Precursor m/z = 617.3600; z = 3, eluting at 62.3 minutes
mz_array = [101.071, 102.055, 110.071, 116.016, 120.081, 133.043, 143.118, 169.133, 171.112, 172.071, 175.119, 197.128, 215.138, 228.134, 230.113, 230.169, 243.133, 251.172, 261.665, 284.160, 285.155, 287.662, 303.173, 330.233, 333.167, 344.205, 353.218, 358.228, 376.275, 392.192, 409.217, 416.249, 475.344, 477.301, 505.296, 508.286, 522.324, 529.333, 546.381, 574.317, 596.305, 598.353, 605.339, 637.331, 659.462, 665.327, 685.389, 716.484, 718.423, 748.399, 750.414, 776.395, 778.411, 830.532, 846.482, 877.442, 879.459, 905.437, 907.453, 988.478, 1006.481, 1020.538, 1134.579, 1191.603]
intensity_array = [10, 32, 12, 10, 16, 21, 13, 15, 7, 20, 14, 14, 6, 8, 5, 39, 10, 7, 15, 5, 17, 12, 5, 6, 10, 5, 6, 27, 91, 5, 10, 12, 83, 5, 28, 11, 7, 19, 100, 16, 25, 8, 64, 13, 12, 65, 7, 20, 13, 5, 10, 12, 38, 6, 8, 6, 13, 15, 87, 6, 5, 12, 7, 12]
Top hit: (tmt)-QFC(cam)LELNGLAVK(tmt) (confidence 99%)
PTMs: a TMT 6/10/11-plex tag on the N-terminus, carbamidomethylation on C3 and a TMT 6/10/11-plex tag on K12 | Formula: C78[13C]8H142N18[15N]2O22S | Calculated mass: 1849.0537 Da | Error: +2.4 ppm | Matched intensity: 68% | Backbone bonds with an ion: 11 of 11 | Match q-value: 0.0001 | Residues the ladder does not order: none
Ions assigned: 546.381 y3, 376.275 y1, 907.453 b5, 475.344 y2, 665.327 b3, 230.169 whole tag, 778.411 b4, 102.055 E immonium, 505.296 b2, 358.228 b1, 133.043 C(cam) immonium, 172.071 int NG, 716.484 y5, 285.155 int LNG, 120.081 F immonium, 879.459 a5, 143.118 int GL-CO, 637.331 a3, 1191.603 b8, 659.462 y4, 1020.538 b6, 243.133 int LE, 101.071 Q immonium, 750.414 a4, 228.134 int LN, 1134.579 b7, 171.112 int GL, 215.138 int LE-CO, 830.532 y6, 330.233 y4++, 477.301 a2

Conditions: organism=Homo sapiens. Experimental condition: strain: A549; material: cells; time: 3 days after transfection; medium: DMEM with 10% fetal calf serum; mixed conditions: siControl and siKMT9alpha knock-down, 4 replicates each. The protein sample was treated with trypsin for digestion. The fragmentation method was HCD, and the measurements were made on Q Exactive.